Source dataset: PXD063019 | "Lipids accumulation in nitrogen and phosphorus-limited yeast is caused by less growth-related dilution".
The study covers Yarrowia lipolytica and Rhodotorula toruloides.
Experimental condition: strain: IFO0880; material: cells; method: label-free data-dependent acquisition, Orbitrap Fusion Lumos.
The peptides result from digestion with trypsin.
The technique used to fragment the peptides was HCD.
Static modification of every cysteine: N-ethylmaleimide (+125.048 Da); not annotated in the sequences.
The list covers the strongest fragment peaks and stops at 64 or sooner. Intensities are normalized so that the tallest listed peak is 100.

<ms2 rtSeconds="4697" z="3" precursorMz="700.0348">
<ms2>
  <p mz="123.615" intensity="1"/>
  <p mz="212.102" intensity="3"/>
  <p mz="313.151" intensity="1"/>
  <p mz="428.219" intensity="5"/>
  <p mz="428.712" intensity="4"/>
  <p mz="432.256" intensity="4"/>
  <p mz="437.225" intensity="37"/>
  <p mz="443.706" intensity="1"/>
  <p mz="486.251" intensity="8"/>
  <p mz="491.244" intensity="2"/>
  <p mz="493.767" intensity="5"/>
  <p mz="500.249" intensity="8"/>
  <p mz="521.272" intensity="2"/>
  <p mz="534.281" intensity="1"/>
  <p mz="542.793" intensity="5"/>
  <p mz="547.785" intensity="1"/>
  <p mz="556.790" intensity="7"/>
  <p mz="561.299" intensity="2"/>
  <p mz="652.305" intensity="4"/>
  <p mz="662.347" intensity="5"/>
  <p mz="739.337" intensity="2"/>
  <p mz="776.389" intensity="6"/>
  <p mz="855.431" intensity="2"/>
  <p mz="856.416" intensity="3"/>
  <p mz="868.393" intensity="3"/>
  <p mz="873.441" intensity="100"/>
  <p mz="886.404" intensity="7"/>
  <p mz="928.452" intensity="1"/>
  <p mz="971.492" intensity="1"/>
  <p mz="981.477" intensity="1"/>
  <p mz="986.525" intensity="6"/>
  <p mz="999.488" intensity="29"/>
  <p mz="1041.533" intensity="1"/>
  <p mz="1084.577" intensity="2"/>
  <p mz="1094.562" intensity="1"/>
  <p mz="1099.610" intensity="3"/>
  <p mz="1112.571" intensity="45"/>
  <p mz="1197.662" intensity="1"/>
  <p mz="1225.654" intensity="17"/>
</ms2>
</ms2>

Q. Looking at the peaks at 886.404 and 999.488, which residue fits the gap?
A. Gap 113.084: leucine or isoleucine (L/I), residue mass 113.084.

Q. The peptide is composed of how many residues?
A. The peptide is 20 residues long.

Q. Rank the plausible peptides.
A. AGDTHGISFLLIPNTEGVTR
Confidence in the match: 99%
Other possibilities: none

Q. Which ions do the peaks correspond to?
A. int. PN (212.102), int. PNT (313.151), y8-18^2 (428.219), y8-17^2 (428.712), y4 (432.256), y8^2 (437.225), b9^2 (443.706), b10-18^2 (491.244), y9^2 (493.767), b10^2 (500.249), b11-18^2 (547.785), b11^2 (556.790), y5 (561.299), b7 (652.305), y6 (662.347), b8 (739.337), y7 (776.389), y8-18 (855.431), y8-17 (856.416), b9-18 (868.393), y8 (873.441), b9 (886.404), a10 (971.492), b10-18 (981.477), y9 (986.525), b10 (999.488), a11 (1084.577), b11-18 (1094.562), y10 (1099.610), b11 (1112.571), a12 (1197.662), b12 (1225.654)

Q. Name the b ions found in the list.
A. b7, b8, b9, b10, b11 and b12.

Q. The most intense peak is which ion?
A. What appears at m/z 873.441 is y8, namely the last 8 residues (PNTEGVTR), charge 1+.

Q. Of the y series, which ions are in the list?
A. y4, y5, y6, y7, y8, y9 and y10.

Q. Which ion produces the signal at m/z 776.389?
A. You are looking at y7 at m/z 776.389, which corresponds to the last 7 residues (NTEGVTR), charge 1+.